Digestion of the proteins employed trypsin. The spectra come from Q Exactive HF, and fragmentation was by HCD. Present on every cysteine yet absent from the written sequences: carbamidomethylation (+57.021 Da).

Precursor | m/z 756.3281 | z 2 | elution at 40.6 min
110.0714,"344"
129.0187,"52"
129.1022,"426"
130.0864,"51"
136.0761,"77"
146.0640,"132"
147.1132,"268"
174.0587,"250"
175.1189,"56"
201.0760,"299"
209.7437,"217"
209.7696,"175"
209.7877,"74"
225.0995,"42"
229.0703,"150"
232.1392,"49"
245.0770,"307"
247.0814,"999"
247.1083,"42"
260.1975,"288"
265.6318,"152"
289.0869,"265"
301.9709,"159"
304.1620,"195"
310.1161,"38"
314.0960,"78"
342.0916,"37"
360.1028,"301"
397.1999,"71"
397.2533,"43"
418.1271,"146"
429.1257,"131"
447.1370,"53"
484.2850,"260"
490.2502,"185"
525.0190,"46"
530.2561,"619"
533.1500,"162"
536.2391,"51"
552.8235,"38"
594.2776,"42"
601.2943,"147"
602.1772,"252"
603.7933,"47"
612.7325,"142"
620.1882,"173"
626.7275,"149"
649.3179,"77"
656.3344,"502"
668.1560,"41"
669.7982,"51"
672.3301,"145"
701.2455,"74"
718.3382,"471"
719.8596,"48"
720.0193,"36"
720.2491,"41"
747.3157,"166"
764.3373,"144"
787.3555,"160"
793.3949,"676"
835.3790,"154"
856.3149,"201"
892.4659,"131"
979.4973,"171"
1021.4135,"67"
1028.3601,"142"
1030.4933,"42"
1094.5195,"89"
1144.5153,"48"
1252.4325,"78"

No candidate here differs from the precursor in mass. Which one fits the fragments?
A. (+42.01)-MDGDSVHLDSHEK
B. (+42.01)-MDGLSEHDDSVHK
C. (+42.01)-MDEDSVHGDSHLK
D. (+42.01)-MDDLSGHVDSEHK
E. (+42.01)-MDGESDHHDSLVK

The answer is C. The b and y ions that match come to 4 for A, 4 for B, 21 for C, 4 for D and 4 for E.

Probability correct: 99%
Marked peaks: 110.0714 is imm H, 129.1022 is y1-H2O, 130.0864 is y1-NH3, 146.0640 is a1, 147.1132 is y1, 174.0587 is b1, 225.0995 is int. SH, 245.0770 is int. DE, 260.1975 is y2, 289.0869 is b2, 310.1161 is int. HGD, 342.0916 is int. DED-H2O, 360.1028 is int. DED, 397.1999 is y7++, 397.2533 is y3, 418.1271 is b3, 447.1370 is int. DEDS, 484.2850 is y4, 490.2502 is y9++, 533.1500 is b4, 602.1772 is b5-H2O, 620.1882 is b5, 626.7275 is b11++, 656.3344 is y6, 669.7982 is y12++, 701.2455 is b6-H2O, 747.3157 is prec-H2O++, 793.3949 is y7, 856.3149 is b7, 892.4659 is y8, 979.4973 is y9, 1028.3601 is b9, 1094.5195 is y10, 1252.4325 is b11